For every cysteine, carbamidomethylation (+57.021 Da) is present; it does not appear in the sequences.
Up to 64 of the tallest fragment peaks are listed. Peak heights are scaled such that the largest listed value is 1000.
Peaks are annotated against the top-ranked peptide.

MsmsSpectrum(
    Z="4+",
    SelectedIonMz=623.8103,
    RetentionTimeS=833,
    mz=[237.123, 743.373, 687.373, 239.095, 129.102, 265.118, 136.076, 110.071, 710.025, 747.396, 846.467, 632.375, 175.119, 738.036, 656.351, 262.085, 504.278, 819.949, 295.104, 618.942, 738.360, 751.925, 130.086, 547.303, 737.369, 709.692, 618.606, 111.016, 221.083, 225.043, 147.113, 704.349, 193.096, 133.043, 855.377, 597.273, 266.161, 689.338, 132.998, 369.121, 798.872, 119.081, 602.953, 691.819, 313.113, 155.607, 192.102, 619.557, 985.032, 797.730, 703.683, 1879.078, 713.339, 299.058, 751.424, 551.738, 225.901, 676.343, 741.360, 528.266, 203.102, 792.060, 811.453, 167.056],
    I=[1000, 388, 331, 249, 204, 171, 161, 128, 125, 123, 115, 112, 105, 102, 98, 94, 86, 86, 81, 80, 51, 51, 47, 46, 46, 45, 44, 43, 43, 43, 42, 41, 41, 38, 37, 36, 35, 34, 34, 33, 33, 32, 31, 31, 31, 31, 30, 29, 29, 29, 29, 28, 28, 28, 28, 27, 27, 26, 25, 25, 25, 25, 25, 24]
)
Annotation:
175.119 → y1
504.278 → y4
632.375 → y5
747.396 → y6
846.467 → y7
687.373 → y12^2+
751.424 → y13^2+
819.949 → y14^2+
656.351 → y17^3+
709.692 → y18^3+
743.373 → y19^3+
797.730 → y20^3+
265.118 → b2
551.738 → b9-17^2+
237.123 → a2
619.557 → precursor-17^4+
262.085 → int. TC
266.161 → int. HK
110.071 → imm H
133.043 → imm C(cam)
136.076 → imm Y
Peptide matches:
1. TYTCNVDHKPSNTKVDKTVER [99%]
Chemical formula: C104H170N32O37S
Precursor error: -0.2 ppm
Share of listed intensity explained: 60%
From protein: Immunoglobulin heavy constant gamma 2 (IGHG2, P01859)
Organism: Homo sapiens
Precursor neutral mass: 2491.212 Da
Order taken from the database: N5-D7, P10-K14, T18-E20

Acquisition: Organism(s): Homo sapiens. Experimental condition: material: urine; clinical group: healthy; extract: protein fraction (ultrafiltration retentate, digested); fraction: fraction 7-9; method: LC-MS/MS, Q Exactive. Acquired with HCD fragmentation.